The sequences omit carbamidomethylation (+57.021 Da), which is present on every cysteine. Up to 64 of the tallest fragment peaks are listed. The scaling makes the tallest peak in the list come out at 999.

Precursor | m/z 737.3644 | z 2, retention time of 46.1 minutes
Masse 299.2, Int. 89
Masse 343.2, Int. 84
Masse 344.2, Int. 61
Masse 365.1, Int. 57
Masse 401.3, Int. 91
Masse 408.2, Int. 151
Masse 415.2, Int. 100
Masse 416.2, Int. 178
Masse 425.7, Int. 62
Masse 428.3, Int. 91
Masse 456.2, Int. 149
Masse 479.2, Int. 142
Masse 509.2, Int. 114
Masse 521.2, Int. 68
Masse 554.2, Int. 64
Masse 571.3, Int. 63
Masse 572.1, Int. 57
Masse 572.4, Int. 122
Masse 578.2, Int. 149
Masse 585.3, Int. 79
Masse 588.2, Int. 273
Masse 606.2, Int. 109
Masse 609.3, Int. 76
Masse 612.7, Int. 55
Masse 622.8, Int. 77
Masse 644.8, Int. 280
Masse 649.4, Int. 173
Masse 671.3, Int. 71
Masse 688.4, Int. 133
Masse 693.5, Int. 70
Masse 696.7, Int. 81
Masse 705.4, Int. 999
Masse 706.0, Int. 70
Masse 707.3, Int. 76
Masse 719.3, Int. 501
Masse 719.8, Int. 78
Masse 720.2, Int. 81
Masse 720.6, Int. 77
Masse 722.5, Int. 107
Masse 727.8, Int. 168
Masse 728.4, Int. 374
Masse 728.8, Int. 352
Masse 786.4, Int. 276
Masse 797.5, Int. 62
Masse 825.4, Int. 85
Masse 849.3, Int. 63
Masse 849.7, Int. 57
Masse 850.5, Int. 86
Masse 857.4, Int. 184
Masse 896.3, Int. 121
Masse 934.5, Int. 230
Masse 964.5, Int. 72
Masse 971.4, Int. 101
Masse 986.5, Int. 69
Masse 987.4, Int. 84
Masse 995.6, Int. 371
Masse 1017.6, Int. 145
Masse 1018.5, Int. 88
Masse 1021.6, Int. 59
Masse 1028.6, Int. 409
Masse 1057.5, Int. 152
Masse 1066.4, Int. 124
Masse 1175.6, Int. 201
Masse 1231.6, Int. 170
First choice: ANLFGNAHAVAGGM[Oxidation]K (very strong, 99%)
Calculated monoisotopic mass: 1472.7194 Da; Matched intensity: 41%; Bonds covered: 10 of 14; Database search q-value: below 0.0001; Protein: Uncharacterized protein (AB1Y20_019981, A0AB34JTT7); Observed mass: 1472.714 Da; Order not fixed by the main ion series: A1-N2, G12-K15
Fragment assignments: 408.2 is y4, 479.2 is y5, 578.2 is y6, 649.4 is y7, 786.4 is y8, 857.4 is y9, 971.4 is y10, 1028.6 is y11, 1175.6 is y12, 588.2 is y12(2+), 644.8 is y13(2+), 299.2 is b3, 688.4 is b7, 825.4 is b8, 896.3 is b9, 995.6 is b10, 1066.4 is b11, 428.3 is b4-18, 671.3 is b7-17, 797.5 is a8, 728.4 is prec-18(2+)

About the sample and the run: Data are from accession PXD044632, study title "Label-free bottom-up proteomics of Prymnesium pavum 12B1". The analysed material came from Prymnesium parvum. Recorded for this sample: strain: 12B1; material: lyophilized cell pellet; extract: tryptic peptides (urea/SDS lysate). Peptides were generated by digestion with trypsin. For these measurements the instrument was Orbitrap Fusion and fragmentation was done by CID. Expect fragment mass errors of up to 0.5 m/z.